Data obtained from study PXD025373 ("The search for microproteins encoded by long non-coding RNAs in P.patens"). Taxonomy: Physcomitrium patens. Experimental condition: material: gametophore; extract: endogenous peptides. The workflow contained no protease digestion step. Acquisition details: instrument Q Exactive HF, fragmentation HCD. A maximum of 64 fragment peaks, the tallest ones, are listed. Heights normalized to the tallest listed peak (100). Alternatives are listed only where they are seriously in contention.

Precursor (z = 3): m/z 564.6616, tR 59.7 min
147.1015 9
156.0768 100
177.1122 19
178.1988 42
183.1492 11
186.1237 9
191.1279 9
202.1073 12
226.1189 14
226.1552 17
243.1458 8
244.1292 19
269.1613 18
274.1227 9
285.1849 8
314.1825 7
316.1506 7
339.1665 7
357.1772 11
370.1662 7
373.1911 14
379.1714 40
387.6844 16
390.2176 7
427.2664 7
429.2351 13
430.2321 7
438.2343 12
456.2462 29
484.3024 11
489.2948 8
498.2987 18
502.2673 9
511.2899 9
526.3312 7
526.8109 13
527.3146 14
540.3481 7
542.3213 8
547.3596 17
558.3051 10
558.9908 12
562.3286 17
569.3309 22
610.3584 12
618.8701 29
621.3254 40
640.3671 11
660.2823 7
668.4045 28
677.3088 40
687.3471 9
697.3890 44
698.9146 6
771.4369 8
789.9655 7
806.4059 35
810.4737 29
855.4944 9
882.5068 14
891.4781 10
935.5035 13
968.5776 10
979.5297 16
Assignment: (+42.01)-ADKVLAGGKLSVELLH
Estimated confidence: 99%
Not ruled out: -
PTMs: acetylation on the N-terminus
Elemental formula: C76H130N20O23
Precursor error: +0.7 ppm
Organism: Physcomitrium patens
Observed mass: 1690.963 Da
Residues whose order the peaks leave open: D2-K3, G8-K9, E13-L14
What each peak is:
147.1015 9 unknown
156.0768 100 y(1)
177.1122 19 unknown
178.1988 42 unknown
183.1492 11 unknown
186.1237 9 GK internal
191.1279 9 unknown
202.1073 12 unknown
226.1189 14 unknown
226.1552 17 unknown
243.1458 8 GGK internal
244.1292 19 DK internal
269.1613 18 y(2)
274.1227 9 unknown
285.1849 8 unknown
314.1825 7 AGGK internal
316.1506 7 SVE internal
339.1665 7 b(3)-H2O
357.1772 11 b(3)
370.1662 7 unknown
373.1911 14 unknown
379.1714 40 unknown
387.6844 16 unknown
390.2176 7 unknown
427.2664 7 unknown
429.2351 13 LSVE internal
430.2321 7 unknown
438.2343 12 b(4)-H2O
456.2462 29 b(4)
484.3024 11 unknown
489.2948 8 b(10)-H2O 2+
498.2987 18 b(10) 2+
502.2673 9 unknown
511.2899 9 y(4)
526.3312 7 unknown
526.8109 13 y(10) 2+
527.3146 14 y(10) 2+ M+1
540.3481 7 unknown
542.3213 8 unknown
547.3596 17 unknown
558.3051 10 unknown
558.9908 12 prec-NH3 3+
562.3286 17 y(11) 2+
569.3309 22 b(5)
610.3584 12 y(5)
618.8701 29 y(12) 2+
621.3254 40 unknown
640.3671 11 b(6)
660.2823 7 unknown
668.4045 28 y(13) 2+
677.3088 40 unknown
687.3471 9 unknown
697.3890 44 b(7)
698.9146 6 unknown
771.4369 8 unknown
789.9655 7 y(15) 2+
806.4059 35 unknown
810.4737 29 y(7)
855.4944 9 unknown
882.5068 14 b(9)
891.4781 10 unknown
935.5035 13 unknown
968.5776 10 unknown
979.5297 16 unknown